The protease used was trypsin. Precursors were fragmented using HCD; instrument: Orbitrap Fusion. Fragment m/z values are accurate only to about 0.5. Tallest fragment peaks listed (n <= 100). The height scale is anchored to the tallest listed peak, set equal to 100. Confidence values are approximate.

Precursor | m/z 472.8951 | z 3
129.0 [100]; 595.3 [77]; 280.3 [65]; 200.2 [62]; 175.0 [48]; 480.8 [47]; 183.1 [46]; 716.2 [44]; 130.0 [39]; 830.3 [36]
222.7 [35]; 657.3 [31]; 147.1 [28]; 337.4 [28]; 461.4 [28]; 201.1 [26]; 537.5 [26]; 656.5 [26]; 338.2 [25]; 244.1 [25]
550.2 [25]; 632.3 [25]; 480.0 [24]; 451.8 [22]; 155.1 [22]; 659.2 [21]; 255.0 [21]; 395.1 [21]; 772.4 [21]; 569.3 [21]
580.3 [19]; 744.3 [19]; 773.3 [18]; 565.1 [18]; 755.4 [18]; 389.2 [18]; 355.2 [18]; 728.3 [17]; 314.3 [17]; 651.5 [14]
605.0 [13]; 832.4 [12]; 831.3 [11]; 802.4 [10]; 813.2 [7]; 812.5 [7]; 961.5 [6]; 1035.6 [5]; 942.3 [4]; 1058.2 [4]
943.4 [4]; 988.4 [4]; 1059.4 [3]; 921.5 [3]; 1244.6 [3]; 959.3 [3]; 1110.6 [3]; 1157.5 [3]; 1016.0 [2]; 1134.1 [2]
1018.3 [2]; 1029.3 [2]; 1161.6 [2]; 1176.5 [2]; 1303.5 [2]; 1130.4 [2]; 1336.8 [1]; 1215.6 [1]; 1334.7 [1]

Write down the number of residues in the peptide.
12 residues.

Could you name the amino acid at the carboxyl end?
It is arginine (R).

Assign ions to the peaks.
y_1 +R 175.0
y_3++ +RL 222.7
y_4++ +D 280.3
y_6++ +DD 395.1
y_7++ +I 451.8
y_8 +G 959.3
y_8++ 480.0
y_9++ +D 537.5
y_10++ +D 595.3
b_10++ 565.1
y_5-NH3 657.3
y_6-NH3 772.4
a_2 200.2

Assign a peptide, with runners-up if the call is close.
NLDDGIDDDRLR
Confidence: 0.99